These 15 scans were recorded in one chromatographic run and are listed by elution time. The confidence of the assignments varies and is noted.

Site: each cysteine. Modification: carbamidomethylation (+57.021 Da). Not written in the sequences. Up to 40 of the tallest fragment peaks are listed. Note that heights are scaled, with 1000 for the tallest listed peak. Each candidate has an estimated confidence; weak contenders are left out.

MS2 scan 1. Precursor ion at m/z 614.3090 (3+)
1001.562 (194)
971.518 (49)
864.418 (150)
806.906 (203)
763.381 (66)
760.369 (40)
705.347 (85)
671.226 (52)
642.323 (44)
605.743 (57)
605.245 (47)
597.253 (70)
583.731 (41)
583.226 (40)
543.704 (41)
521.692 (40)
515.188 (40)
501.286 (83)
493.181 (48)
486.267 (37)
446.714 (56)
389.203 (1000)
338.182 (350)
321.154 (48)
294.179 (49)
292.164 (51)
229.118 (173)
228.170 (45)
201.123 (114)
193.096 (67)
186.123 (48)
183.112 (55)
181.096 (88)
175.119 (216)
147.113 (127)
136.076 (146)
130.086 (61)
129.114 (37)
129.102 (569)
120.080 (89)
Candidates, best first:
  LDSGSVGHAQALGTDREK - 90%
Elemental formula: C75H125N25O29
Monoisotopic mass: 1839.9075 Da
Precursor mass error: -1.3 ppm
Residues the ladder does not order: G4-L12, G13-E17
Marked peaks: 147.113 is y1 | 705.347 is y6 | 763.381 is y15++ | 806.906 is y16++ | 864.418 is y17++ | 229.118 is b2 | 129.102 is y1-H2O | 130.086 is y1-NH3 | 201.123 is a2 | 129.114 is Imm-R

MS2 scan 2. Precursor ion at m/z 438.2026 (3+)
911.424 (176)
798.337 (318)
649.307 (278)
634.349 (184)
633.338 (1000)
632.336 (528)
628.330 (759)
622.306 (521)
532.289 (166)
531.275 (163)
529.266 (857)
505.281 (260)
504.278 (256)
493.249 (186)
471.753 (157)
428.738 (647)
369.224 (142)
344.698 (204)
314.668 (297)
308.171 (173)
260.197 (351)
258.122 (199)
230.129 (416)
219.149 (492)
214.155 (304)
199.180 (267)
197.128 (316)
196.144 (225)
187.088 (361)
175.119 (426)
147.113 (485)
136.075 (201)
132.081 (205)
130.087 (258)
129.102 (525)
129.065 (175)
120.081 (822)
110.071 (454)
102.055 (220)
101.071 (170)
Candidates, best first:
  KGDEGFGEGNFR - 90%
Elemental formula: C56H81N17O20
Monoisotopic mass: 1311.5844 Da
Precursor mass error: +1.2 ppm
Residues the ladder does not order: K1-G7, G9-F11
Marked peaks: 175.119 is y1 | 493.249 is y4 | 622.306 is y5 | 102.055 is Imm-E | 120.081 is Imm-F

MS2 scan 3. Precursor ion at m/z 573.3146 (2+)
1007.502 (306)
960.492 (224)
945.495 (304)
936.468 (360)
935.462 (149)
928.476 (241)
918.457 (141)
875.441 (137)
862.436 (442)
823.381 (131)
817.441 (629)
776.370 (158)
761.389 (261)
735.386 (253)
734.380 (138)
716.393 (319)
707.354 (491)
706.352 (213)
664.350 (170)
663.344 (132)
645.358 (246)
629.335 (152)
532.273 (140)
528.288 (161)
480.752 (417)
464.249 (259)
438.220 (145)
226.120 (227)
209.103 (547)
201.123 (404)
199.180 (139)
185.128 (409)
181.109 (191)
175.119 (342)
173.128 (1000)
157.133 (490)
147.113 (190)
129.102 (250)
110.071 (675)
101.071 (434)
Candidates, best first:
  SLQTALQQEK - 99%
Elemental formula: C48H84N14O18
Monoisotopic mass: 1144.6088 Da
Precursor mass error: +5.1 ppm
Residues the ladder does not order: S1-L2, Q7-E9
Marked peaks: 147.113 is y1 | 532.273 is y4 | 645.358 is y5 | 716.393 is y6 | 817.441 is y7 | 945.495 is y8 | 201.123 is b2 | 129.102 is y1-H2O | 928.476 is y8-NH3 | 464.249 is y8-H2O++ | 173.128 is a2 | 101.071 is Imm-Q

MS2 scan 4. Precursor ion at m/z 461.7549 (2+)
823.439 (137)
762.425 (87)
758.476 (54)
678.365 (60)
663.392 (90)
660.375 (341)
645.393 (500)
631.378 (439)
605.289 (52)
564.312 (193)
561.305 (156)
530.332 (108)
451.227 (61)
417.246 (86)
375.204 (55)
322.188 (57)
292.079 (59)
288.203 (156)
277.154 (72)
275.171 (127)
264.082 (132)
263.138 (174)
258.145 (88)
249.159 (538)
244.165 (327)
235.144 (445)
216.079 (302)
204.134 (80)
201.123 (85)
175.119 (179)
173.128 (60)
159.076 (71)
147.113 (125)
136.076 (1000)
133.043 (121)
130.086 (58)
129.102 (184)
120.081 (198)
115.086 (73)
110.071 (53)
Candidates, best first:
  TGTVIEFR - 90%
Elemental formula: C41H67N11O13
Monoisotopic mass: 921.4920 Da
Precursor mass error: +3.5 ppm
Residues the ladder does not order: T1-G2
Marked peaks: 175.119 is y1 | 322.188 is y2 | 451.227 is y3 | 564.312 is y4 | 663.392 is y5 | 159.076 is b2 | 120.081 is Imm-F
Probably co-isolated: VYVSVMPK/2 at m/z 461.76, with 147.113 is y1 | 244.165 is y2 | 263.138 is b2 | 375.204 is y3 | 561.305 is y5 | 660.375 is y6 | 823.439 is y7

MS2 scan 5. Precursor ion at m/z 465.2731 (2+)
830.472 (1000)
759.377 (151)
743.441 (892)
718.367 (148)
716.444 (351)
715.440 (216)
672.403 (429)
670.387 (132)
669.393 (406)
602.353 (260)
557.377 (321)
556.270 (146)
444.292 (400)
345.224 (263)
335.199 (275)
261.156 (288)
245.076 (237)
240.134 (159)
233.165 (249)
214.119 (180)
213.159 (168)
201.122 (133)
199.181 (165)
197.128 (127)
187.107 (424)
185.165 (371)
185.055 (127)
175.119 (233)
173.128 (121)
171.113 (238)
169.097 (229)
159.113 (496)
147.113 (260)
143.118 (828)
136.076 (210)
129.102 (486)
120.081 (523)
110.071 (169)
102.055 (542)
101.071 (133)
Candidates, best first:
  VSADLVLGR - 99%
Elemental formula: C40H72N12O13
Monoisotopic mass: 928.5342 Da
Precursor mass error: -2.7 ppm
Residues the ladder does not order: L7-G8
Marked peaks: 175.119 is y1 | 345.224 is y3 | 444.292 is y4 | 557.377 is y5 | 672.403 is y6 | 743.441 is y7 | 830.472 is y8 | 187.107 is b2 | 169.097 is b2-H2O | 240.134 is b3-H2O | 159.113 is a2

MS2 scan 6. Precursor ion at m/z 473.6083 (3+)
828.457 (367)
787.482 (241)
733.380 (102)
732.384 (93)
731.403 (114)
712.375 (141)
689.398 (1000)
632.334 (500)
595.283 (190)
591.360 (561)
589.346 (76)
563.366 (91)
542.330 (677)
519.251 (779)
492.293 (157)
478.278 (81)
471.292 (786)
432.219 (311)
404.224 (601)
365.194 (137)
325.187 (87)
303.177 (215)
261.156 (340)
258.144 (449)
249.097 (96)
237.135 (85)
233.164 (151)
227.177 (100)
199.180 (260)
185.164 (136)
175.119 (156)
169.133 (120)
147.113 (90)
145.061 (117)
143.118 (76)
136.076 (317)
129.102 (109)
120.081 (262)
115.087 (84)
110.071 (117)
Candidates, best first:
  LLQHVPVLDTGAR - 99%
Elemental formula: C63H107N19O18
Monoisotopic mass: 1417.8041 Da
Precursor mass error: -0.8 ppm
Residues the ladder does not order: Q3-H4, G11-A12
Marked peaks: 175.119 is y1 | 303.177 is y3 | 404.224 is y4 | 519.251 is y5 | 632.334 is y6 | 731.403 is y7 | 828.457 is y8 | 227.177 is b2 | 492.293 is b4 | 591.360 is b5 | 787.482 is b7 | 199.180 is a2 | 563.366 is a5 | 237.135 is internal-HV | 365.194 is internal-QHV | 478.278 is internal-LQHV | 110.071 is Imm-H
Probably co-isolated: SGLFAPINK/2 at m/z 473.77, with 145.061 is b2 | 147.113 is y1 | 258.144 is b3 | 261.156 is y2 | 471.292 is y4 | 542.330 is y5 | 689.398 is y6

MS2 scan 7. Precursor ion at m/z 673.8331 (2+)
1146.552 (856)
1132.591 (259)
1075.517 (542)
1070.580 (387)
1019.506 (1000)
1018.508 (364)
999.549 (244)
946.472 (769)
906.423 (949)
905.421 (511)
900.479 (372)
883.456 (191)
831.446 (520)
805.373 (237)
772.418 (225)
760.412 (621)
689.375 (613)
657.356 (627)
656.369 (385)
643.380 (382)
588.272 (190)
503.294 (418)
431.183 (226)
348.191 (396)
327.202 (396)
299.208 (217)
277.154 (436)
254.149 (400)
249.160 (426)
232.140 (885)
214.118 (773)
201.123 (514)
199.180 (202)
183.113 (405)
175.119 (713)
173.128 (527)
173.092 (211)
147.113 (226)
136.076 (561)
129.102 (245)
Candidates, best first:
  VTAEDAAWSIQR - 90%
Elemental formula: C58H91N17O20
Monoisotopic mass: 1345.6626 Da
Precursor mass error: -8.1 ppm
Residues the ladder does not order: V1-T2, S9-Q11
Marked peaks: 175.119 is y1 | 503.294 is y4 | 689.375 is y5 | 760.412 is y6 | 831.446 is y7 | 946.472 is y8 | 1075.517 is y9 | 1146.552 is y10 | 201.123 is b2 | 183.113 is b2-H2O | 254.149 is b3-H2O | 173.128 is a2
Probably co-isolated: GGVILTNDEDLAK/2 at m/z 672.86, with 147.113 is y1 | 214.118 is b3 | 327.202 is b4 | 905.421 is y8 | 1018.508 is y9

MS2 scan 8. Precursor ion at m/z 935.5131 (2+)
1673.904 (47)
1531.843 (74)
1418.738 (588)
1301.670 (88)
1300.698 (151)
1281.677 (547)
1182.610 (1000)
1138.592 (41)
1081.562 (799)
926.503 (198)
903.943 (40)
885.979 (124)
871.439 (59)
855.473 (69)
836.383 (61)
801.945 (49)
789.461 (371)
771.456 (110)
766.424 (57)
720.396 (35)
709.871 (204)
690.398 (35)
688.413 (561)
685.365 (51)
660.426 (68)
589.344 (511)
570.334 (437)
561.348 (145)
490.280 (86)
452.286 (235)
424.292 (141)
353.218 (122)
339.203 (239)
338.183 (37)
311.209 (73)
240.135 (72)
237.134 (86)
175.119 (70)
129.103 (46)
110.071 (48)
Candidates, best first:
  VPAAIHVTPEAVDGGPIAR - 99%
Elemental formula: C83H136N24O25
Monoisotopic mass: 1869.0108 Da
Precursor mass error: +0.4 ppm
Residues the ladder does not order: P9-E10, A11-V12, G14-A18
Marked peaks: 175.119 is y1 | 570.334 is y6 | 685.365 is y7 | 855.473 is y9 | 1081.562 is y11 | 1182.610 is y12 | 1281.677 is y13 | 1418.738 is y14 | 709.871 is y14++ | 766.424 is y15++ | 1673.904 is y17 | 885.979 is y18++ | 339.203 is b4 | 452.286 is b5 | 589.344 is b6 | 688.413 is b7 | 789.461 is b8 | 1300.698 is b13 | 771.456 is b8-H2O | 311.209 is a4 | 424.292 is a5 | 561.348 is a6 | 926.503 is precursor-H2O++ | 237.134 is internal-HV | 240.135 is internal-PAA | 338.183 is internal-HVT | 353.218 is internal-PAAI | 490.280 is internal-PAAIH | 110.071 is Imm-H

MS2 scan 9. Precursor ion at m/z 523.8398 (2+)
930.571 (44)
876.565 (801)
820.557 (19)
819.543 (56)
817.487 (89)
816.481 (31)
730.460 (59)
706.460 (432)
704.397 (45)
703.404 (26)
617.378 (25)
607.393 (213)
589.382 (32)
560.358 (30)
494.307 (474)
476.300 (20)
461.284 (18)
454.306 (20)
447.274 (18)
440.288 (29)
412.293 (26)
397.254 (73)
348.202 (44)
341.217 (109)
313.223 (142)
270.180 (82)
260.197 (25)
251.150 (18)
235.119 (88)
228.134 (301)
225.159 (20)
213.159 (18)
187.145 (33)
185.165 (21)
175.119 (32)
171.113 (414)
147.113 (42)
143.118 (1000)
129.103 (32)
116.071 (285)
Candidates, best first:
  AVGLVLPHLK - 99%
Elemental formula: C50H87N13O11
Monoisotopic mass: 1045.6648 Da
Precursor mass error: +0.2 ppm
Residues the ladder does not order: A1-V2
Marked peaks: 147.113 is y1 | 260.197 is y2 | 397.254 is y3 | 494.307 is y4 | 607.393 is y5 | 706.460 is y6 | 819.543 is y7 | 876.565 is y8 | 171.113 is b2 | 228.134 is b3 | 341.217 is b4 | 440.288 is b5 | 129.103 is y1-H2O | 476.300 is y4-H2O | 143.118 is a2 | 313.223 is a4 | 412.293 is a5 | 185.165 is internal-LV-CO | 213.159 is internal-LV | 235.119 is internal-PH | 251.150 is internal-HL | 270.180 is internal-VGL | 348.202 is internal-LPH | 447.274 is internal-VLPH | 461.284 is internal-LPHL

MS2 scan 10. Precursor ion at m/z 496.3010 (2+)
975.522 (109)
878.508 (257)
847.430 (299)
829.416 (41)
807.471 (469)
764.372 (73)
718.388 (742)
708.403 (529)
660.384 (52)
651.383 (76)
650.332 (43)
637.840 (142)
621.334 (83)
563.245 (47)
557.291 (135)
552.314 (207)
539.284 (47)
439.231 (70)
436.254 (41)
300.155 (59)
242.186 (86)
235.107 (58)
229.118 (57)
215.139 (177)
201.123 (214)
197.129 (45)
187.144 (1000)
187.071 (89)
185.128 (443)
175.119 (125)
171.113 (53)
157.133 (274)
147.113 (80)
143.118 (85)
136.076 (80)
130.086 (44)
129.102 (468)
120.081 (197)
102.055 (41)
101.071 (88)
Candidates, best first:
  IAVGVLTYR - 99%
Elemental formula: C46H78N12O12
Monoisotopic mass: 990.5862 Da
Precursor mass error: +1.2 ppm
Residues the ladder does not order: T7-Y8
Marked peaks: 175.119 is y1 | 439.231 is y3 | 552.314 is y4 | 651.383 is y5 | 708.403 is y6 | 807.471 is y7 | 878.508 is y8 | 185.128 is b2 | 157.133 is a2 | 136.076 is Imm-Y
Probably co-isolated: TLGELKEPGFLER/3 at m/z 496.94, with 215.139 is b2 | 621.334 is y5 | 718.388 is y6 | 847.430 is y7 | 975.522 is y8

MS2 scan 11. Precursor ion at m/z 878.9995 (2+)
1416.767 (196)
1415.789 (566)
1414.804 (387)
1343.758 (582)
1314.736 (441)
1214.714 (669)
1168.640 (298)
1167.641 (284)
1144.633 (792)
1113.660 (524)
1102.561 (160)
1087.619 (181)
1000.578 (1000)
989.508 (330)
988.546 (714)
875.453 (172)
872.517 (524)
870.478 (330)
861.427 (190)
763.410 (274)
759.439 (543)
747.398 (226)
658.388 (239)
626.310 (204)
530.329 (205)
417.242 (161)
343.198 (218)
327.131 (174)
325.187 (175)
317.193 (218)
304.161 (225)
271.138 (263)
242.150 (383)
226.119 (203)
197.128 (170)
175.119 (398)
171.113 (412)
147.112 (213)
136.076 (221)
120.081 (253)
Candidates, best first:
  VAATAETLQLTQLLER - 90%
Elemental formula: C76H133N21O26
Monoisotopic mass: 1755.9731 Da
Precursor mass error: +6.5 ppm
Residues the ladder does not order: V1-A2
Marked peaks: 175.119 is y1 | 304.161 is y2 | 417.242 is y3 | 530.329 is y4 | 658.388 is y5 | 759.439 is y6 | 872.517 is y7 | 1000.578 is y8 | 1113.660 is y9 | 1214.714 is y10 | 1343.758 is y11 | 1414.804 is y12 | 171.113 is b2 | 242.150 is b3 | 343.198 is b4 | 325.187 is b4-H2O | 626.310 is b7-H2O | 870.478 is precursor-NH3++

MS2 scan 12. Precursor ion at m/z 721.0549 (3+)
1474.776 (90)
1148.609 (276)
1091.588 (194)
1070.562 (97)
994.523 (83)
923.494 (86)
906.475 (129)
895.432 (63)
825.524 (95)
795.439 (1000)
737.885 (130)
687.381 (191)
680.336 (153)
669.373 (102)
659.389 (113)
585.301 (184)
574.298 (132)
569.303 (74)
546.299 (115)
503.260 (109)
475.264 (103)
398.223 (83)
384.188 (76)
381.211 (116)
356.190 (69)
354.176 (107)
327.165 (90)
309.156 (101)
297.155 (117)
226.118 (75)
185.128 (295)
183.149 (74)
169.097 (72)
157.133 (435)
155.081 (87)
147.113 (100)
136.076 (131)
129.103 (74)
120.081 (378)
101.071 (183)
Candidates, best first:
  ALFGGAGLPTQGPAQPIGFYAK - 99%
Elemental formula: C102H153N25O27
Monoisotopic mass: 2160.1368 Da
Precursor mass error: +2.8 ppm
Residues the ladder does not order: A1-L2, F3-G7, P9-Q11, P13-A14, P16-I17, G18-F19, Y20-A21
Marked peaks: 147.113 is y1 | 381.211 is y3 | 585.301 is y5 | 795.439 is y7 | 398.223 is y7++ | 923.494 is y8 | 1091.588 is y10 | 546.299 is y10++ | 1148.609 is y11 | 1474.776 is y14 | 737.885 is y14++ | 185.128 is b2 | 574.298 is b7 | 687.381 is b8 | 1070.562 is b12 | 129.103 is y1-H2O | 906.475 is y8-NH3 | 669.373 is b8-H2O | 157.133 is a2 | 659.389 is a8 | 155.081 is internal-GP | 169.097 is internal-PA | 226.118 is internal-QP | 297.155 is internal-PAQ | 309.156 is internal-PTQ-H2O | 327.165 is internal-PTQ | 354.176 is internal-QGPA | 384.188 is internal-PTQG | 101.071 is Imm-Q | 120.081 is Imm-F | 136.076 is Imm-Y

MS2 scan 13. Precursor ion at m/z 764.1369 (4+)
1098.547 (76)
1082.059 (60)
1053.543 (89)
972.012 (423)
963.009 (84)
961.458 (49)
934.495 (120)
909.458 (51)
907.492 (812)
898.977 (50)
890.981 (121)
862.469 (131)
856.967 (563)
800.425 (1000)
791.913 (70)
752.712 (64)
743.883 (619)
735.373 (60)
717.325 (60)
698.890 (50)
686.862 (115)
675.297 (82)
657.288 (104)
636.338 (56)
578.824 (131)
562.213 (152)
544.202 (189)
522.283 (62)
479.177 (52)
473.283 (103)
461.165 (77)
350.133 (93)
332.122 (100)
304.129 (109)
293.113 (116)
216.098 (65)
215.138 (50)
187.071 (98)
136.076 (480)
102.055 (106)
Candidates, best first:
  TNIECVPAGPFSGPMVVSMRPLAPADAIR - 60%
Marked peaks: 698.890 is y13++ | 862.469 is y16++ | 890.981 is y17++ | 934.495 is y18++ | 216.098 is b2 | 717.325 is b6 | 102.055 is Imm-E

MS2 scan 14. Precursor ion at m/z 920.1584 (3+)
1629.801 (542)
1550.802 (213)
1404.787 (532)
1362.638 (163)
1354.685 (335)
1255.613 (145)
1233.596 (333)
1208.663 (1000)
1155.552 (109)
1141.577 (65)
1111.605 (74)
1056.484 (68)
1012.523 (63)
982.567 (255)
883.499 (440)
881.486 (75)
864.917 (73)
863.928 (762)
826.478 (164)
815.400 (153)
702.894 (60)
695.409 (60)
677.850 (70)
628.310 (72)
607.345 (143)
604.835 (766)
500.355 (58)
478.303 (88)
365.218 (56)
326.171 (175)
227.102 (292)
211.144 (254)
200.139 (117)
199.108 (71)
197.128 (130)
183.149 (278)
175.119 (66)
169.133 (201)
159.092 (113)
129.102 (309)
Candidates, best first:
  AKPEVGLWMENVPVPEVGPNDVLIR - 99%
Elemental formula: C125H200N32O36S
Monoisotopic mass: 2757.4524 Da
Precursor mass error: +0.4 ppm
Residues the ladder does not order: A1-K2, P3-L7, P13-V14, N20-D21, V22-I24
Marked peaks: 175.119 is y1 | 500.355 is y4 | 365.218 is y6++ | 826.478 is y7 | 883.499 is y8 | 982.567 is y9 | 1111.605 is y10 | 1208.663 is y11 | 604.835 is y11++ | 1404.787 is y13 | 702.894 is y13++ | 200.139 is b2 | 695.409 is b7 | 881.486 is b8 | 1012.523 is b9 | 1141.577 is b10 | 1255.613 is b11 | 628.310 is b11++ | 1354.685 is b12 | 677.850 is b12++ | 1550.802 is b14 | 169.133 is internal-VP-CO | 197.128 is internal-VP | 199.108 is internal-PE-CO | 227.102 is internal-PE | 326.171 is internal-PEV | 159.092 is Imm-W
Probably co-isolated: LPPGIEPISIMEEMQR/2 at m/z 920.47, with 211.144 is b2 | 478.303 is b5 | 607.345 is b6 | 1233.596 is y10 | 1362.638 is y11 | 1629.801 is y14

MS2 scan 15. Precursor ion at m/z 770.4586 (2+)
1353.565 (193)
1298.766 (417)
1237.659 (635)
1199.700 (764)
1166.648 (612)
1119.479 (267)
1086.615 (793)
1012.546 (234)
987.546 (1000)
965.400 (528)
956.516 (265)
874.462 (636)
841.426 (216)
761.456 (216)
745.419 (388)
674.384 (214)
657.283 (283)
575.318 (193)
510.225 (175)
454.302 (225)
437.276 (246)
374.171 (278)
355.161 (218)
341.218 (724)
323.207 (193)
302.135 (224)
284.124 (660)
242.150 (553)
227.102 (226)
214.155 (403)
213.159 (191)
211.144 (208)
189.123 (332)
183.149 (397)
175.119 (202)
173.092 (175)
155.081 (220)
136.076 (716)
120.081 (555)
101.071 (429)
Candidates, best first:
  QLVIVLEAVSLAER - 99%
Elemental formula: C69H122N18O21
Monoisotopic mass: 1538.9032 Da
Precursor mass error: -0.4 ppm
Residues the ladder does not order: Q1-L2, S10-E13
Marked peaks: 175.119 is y1 | 575.318 is y5 | 674.384 is y6 | 745.419 is y7 | 874.462 is y8 | 987.546 is y9 | 1086.615 is y10 | 1199.700 is y11 | 1298.766 is y12 | 242.150 is b2 | 341.218 is b3 | 454.302 is b4 | 323.207 is b3-H2O | 437.276 is b4-NH3 | 101.071 is a1 | 214.155 is a2 | 761.456 is precursor-H2O++ | 213.159 is internal-LV

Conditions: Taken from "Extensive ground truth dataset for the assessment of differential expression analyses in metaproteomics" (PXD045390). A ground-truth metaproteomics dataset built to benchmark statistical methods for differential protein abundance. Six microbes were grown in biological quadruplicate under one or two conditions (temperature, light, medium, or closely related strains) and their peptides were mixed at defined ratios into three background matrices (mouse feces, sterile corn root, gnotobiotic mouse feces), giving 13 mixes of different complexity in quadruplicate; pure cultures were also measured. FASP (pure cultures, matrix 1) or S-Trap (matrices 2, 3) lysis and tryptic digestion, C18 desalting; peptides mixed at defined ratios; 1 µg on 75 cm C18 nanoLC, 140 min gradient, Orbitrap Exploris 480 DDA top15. The proteins had been digested by trypsin. Acquisition: HCD on Orbitrap Exploris 480.